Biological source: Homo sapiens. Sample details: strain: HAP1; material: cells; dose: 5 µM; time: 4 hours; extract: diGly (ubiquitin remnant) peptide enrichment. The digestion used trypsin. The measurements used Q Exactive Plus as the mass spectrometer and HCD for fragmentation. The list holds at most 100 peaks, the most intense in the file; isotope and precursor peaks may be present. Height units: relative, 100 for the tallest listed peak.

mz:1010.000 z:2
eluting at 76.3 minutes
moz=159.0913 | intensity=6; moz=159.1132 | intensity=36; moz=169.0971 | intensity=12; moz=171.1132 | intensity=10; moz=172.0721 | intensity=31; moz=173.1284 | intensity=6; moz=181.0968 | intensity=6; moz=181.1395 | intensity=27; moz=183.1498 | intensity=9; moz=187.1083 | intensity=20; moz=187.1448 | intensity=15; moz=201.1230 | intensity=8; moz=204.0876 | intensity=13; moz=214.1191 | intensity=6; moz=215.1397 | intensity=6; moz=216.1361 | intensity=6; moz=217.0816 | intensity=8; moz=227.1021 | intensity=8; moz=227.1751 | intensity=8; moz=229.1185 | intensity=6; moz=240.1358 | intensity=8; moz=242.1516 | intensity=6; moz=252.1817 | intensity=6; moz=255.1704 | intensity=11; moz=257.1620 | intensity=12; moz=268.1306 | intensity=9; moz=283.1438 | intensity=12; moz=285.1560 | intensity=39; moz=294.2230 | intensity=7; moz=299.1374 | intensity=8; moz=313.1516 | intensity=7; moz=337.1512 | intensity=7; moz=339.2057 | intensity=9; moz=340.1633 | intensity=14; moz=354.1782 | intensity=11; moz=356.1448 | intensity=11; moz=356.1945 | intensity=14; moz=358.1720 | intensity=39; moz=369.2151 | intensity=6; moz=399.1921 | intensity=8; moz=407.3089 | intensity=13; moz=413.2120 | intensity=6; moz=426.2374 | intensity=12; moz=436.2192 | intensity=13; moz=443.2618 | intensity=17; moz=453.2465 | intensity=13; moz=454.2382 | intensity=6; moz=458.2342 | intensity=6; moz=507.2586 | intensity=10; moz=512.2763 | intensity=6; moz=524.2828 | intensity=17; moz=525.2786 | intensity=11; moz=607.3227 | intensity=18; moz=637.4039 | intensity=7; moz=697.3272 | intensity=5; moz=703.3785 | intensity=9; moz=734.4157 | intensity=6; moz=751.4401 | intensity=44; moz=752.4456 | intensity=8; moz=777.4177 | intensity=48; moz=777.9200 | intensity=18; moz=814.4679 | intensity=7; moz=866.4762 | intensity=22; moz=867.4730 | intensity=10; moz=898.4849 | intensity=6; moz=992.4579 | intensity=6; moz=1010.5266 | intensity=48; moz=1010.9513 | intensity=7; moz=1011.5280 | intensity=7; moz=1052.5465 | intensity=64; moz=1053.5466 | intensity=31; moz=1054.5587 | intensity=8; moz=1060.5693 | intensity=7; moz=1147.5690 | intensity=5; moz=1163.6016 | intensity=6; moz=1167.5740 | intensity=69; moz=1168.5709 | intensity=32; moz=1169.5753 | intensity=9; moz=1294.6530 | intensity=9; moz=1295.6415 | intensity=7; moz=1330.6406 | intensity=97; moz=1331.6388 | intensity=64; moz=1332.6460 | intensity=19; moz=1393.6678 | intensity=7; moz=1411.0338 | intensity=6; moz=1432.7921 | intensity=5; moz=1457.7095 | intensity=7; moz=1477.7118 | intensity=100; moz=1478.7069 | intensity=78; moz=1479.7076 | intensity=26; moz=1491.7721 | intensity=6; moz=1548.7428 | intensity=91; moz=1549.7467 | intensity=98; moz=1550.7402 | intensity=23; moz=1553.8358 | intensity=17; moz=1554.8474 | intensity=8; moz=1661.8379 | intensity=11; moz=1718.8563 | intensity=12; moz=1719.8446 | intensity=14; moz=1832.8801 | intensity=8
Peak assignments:
m/z 1477.7118: y11+
m/z 1549.7467: y12+ isotope
m/z 1330.6406: y10+
m/z 1548.7428: y12+
m/z 1478.7069: y11+ isotope
m/z 1167.5740: y9+
m/z 1331.6388: y10+ isotope
m/z 1052.5465: y8+
m/z 751.4401: y6+
m/z 358.1720: b4+
m/z 285.1560: internal-NGL
m/z 159.1132: a2+
m/z 1168.5709: y9+ isotope
m/z 172.0721: internal-NG
m/z 1053.5466: y8+ isotope
m/z 181.1395: y1+
m/z 1479.7076: y11+ 2nd isotope
m/z 1550.7402: y12+ 2nd isotope
m/z 866.4762: y7+
m/z 187.1083: b2+
m/z 1332.6460: y10+ 2nd isotope
m/z 524.2828: b6-H2O+
m/z 356.1945: internal-NGLA
m/z 340.1633: b4-H2O+
m/z 407.3089: y3+
m/z 453.2465: b5-H2O+
m/z 169.0971: b2-H2O+
m/z 1718.8563: y14+
m/z 283.1438: b3-H2O+
m/z 1661.8379: y13+
m/z 867.4730: y7+ isotope
m/z 171.1132: internal-GL
m/z 1169.5753: y9+ 2nd isotope
m/z 1054.5587: y8+ 2nd isotope
m/z 1832.8801: y15+
m/z 752.4456: y6+ isotope
m/z 227.1751: internal-LI
m/z 637.4039: y5+
m/z 294.2230: y2+
m/z 734.4157: y6-NH3+
m/z 159.0913: W immonium
m/z 214.1191: internal-VN
m/z 242.1516: internal-GLA
Sequences that fit:
  SVNGLAFYDWDNTELIR[Label:13C(6)] | 0.99
Share of listed intensity explained: 69% | Protein match: Coatomer subunit beta' (COPB2, P35606) | Position in protein: 443-459 | Species: Homo sapiens | Observed mass: 2017.985 Da | Residues whose order the peaks leave open: S1-V2, T13-E14